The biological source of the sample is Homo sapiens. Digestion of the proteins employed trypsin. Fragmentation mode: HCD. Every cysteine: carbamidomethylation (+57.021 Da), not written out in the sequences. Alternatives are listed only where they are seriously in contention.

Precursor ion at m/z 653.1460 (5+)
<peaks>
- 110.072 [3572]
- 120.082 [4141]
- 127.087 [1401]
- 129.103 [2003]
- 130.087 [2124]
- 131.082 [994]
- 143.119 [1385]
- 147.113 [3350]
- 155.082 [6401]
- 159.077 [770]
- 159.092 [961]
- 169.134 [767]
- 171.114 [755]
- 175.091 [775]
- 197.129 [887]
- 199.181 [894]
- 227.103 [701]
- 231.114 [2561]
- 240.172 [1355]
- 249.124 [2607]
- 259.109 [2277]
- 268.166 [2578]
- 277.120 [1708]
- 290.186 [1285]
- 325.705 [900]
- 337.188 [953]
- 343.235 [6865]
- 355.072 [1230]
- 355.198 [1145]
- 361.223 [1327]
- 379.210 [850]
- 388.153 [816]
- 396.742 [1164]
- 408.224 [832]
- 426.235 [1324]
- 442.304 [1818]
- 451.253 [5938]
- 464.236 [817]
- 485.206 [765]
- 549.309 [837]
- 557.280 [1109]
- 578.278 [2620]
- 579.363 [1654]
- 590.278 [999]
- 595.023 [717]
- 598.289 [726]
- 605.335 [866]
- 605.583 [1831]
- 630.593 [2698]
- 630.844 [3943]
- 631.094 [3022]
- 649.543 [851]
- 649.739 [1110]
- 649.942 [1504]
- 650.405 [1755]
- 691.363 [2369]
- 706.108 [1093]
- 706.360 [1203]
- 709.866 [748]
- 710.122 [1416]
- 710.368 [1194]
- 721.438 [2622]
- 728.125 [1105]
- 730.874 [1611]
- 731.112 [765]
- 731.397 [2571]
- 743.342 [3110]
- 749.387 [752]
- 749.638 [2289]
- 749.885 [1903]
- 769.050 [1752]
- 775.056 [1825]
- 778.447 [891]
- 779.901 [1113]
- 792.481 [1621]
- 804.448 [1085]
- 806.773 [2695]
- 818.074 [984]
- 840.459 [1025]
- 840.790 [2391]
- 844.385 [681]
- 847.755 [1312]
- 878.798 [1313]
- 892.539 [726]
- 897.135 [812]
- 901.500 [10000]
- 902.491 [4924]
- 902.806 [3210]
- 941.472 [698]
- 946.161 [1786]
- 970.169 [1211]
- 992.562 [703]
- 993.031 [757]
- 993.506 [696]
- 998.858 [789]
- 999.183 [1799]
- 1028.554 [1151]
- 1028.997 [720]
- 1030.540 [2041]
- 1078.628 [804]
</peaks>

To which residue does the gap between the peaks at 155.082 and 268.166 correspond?
Delta = 113.084; match: leucine or isoleucine (L/I) (residue mass 113.084).

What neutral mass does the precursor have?
Neutral mass: 3260.694 Da; formula: (m/z − 1.00728) × 5.

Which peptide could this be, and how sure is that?
PGISAMADTPEHASDYLRPLLSFAAAHVPVK - high

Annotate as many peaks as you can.
147.113,y1
343.235,y3
442.304,y4
579.363,y5
290.186,y5(2+)
650.405,y6
325.705,y6(2+)
721.438,y7
361.223,y7(2+)
792.481,y8
396.742,y8(2+)
992.562,y18(2+)
806.773,y22(3+)
840.459,y23(3+)
878.798,y24(3+)
946.161,y26(3+)
155.082,b2
268.166,b3
355.198,b4
426.235,b5
557.280,b6
743.342,b8
844.385,b9
775.056,b22(3+)
847.755,b24(3+)
129.103,y1-H2O
130.087,y1-NH3
337.188,b4-H2O
408.224,b5-H2O
127.087,a2
240.172,a3
649.543,precursor-H2O(5+)
649.739,precursor-NH3(5+)
131.082,int(SA-CO)
143.119,int(GI-CO)
159.077,int(SA)
169.134,int(VP-CO)
171.114,int(GI)
197.129,int(VP)
227.103,int(PE)
379.210,int(AAHV)
110.072,imm(H)
120.082,imm(F)
649.942,precursor-NH3(5+)+i
840.790,y23(3+)+i

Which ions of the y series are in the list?
y1, y3, y4, y5, y6, y7, y8, y18, y22, y23, y24 and y26.

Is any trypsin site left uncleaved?
Zero.